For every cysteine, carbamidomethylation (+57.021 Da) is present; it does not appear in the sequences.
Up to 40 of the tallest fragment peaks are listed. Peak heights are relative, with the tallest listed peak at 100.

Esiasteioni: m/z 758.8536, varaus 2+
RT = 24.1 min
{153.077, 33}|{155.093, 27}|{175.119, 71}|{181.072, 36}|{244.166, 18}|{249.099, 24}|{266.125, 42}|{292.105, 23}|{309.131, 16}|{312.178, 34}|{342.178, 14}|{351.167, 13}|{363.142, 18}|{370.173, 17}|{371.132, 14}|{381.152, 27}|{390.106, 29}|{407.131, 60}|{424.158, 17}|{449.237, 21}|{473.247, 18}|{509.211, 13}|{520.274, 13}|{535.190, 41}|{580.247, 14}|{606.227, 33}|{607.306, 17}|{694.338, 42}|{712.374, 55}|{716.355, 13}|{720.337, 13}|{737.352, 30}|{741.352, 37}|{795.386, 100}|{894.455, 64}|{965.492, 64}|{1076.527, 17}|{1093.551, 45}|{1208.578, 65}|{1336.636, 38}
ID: (carb)-HQDQAVTSSAHHR
Est. probability: 99%
Alternatives: none in contention
Modifications: carbamylation on the N-terminus; Molecular formula: C60H93N25O22; Monoisotopic mass: 1515.6927 Da; Share of listed intensity explained: 66%; Cleavages seen: 12 of 12; Protein's organism: Homo sapiens; Residues whose order the peaks leave open: none
Fragment ions:
{153.077, 33} = a1|{155.093, 27} = unassigned|{175.119, 71} = y1|{181.072, 36} = b1|{244.166, 18} = unassigned|{249.099, 24} = unassigned|{266.125, 42} = unassigned|{292.105, 23} = b2-NH3|{309.131, 16} = b2|{312.178, 34} = y2|{342.178, 14} = unassigned|{351.167, 13} = unassigned|{363.142, 18} = unassigned|{370.173, 17} = unassigned|{371.132, 14} = unassigned|{381.152, 27} = unassigned|{390.106, 29} = unassigned|{407.131, 60} = b3-NH3|{424.158, 17} = b3|{449.237, 21} = y3|{473.247, 18} = unassigned|{509.211, 13} = unassigned|{520.274, 13} = y4|{535.190, 41} = b4-NH3|{580.247, 14} = unassigned|{606.227, 33} = b5-NH3|{607.306, 17} = y5|{694.338, 42} = y6|{712.374, 55} = unassigned|{716.355, 13} = unassigned|{720.337, 13} = unassigned|{737.352, 30} = unassigned|{741.352, 37} = unassigned|{795.386, 100} = y7|{894.455, 64} = y8|{965.492, 64} = y9|{1076.527, 17} = y10-NH3|{1093.551, 45} = y10|{1208.578, 65} = y11|{1336.636, 38} = y12

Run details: Biological source: Homo sapiens. Recorded for this sample: clinical group: histologically normal; time: fetal; material: brain; extract: basic reversed-phase peptide fractionation; method: basic reversed-phase fractionation, LTQ Orbitrap Elite; fraction: 13. Digest: trypsin. How were the ions fragmented? By HCD.